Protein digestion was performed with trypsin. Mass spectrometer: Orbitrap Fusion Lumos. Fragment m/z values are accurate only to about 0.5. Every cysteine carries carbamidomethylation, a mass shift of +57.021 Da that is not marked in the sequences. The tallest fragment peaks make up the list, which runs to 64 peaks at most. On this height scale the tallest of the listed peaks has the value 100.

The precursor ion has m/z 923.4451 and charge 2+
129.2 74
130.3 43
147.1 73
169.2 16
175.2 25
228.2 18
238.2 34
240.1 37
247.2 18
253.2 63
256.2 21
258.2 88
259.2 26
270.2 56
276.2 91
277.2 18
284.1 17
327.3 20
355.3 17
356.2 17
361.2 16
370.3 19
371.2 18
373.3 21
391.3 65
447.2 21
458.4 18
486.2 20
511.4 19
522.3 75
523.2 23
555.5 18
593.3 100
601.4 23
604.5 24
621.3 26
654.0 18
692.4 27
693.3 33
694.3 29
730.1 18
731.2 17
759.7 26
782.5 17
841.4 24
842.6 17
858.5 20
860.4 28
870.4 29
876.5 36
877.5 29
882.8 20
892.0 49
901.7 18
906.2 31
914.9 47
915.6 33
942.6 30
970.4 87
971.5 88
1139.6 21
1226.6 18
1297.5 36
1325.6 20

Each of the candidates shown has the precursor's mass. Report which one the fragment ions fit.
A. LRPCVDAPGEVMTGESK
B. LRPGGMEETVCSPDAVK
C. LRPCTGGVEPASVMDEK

Answer: C
Matching the b and y ions to the spectrum gives 3 for A, 5 for B and 10 for C.

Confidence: 99%
Assignments: 147.1 = y1; 276.2 = y2; 391.3 = y3; 522.3 = y4; 621.3 = y5; 876.5 = y8; 270.2 = b2; 970.4 = b9; 129.2 = y1-H2O; 258.2 = y2-H2O; 373.3 = y3-H2O; 253.2 = b2-NH3; 914.9 = parent-H2O++; 523.2 = y4 iso1